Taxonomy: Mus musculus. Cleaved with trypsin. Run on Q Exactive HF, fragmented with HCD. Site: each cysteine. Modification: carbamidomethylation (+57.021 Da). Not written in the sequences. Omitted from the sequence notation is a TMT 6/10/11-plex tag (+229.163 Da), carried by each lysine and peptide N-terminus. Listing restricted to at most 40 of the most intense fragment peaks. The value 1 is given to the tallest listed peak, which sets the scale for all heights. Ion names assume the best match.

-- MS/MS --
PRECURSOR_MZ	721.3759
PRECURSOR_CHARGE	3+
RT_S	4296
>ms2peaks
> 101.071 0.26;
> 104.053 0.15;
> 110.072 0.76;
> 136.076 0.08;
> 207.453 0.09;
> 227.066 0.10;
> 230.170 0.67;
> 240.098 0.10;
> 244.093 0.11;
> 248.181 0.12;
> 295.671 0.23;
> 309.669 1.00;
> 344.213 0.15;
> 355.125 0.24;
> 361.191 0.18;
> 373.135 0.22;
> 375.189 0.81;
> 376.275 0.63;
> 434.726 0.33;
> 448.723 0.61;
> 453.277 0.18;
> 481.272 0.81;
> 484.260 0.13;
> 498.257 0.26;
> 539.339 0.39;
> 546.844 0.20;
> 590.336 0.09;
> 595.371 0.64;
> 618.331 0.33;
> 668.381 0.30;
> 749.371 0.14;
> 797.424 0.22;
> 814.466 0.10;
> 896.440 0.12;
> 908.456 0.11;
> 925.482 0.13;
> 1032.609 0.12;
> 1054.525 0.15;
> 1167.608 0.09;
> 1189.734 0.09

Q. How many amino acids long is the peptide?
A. It has 13 residues.

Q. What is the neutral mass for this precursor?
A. Result 2161.106 Da; calc: (m/z − 1.00728) × 3.

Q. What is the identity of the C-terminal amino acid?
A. It is lysine (K).

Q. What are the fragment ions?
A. 101.071 [Imm-Q]; 104.053 [Imm-M]; 110.072 [Imm-H]; 136.076 [Imm-Y]; 230.170 [intact tag]; 309.669 [b3++]; 344.213 [b1+]; 375.189 [b4++]; 376.275 [y1+]; 448.723 [b5++]; 453.277 [a2+]; 481.272 [b2+]; 498.257 [b6++]; 539.339 [y2+]; 590.336 [a3+]; 618.331 [b3+]; 668.381 [y3+]; 749.371 [b4+]; 797.424 [y4+]; 896.440 [b5+]; 908.456 [y5-NH3+]; 925.482 [y5+]; 1054.525 [y6+]; 1167.608 [y7+]

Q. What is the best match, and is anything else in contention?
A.
  NHHMFVLEQEEYK (high, 99%)

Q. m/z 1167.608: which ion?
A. Assignment for m/z 1167.608: y7+, i.e. the last 7 residues (LEQEEYK), charge 1+.

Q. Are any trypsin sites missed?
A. Missed sites: 0.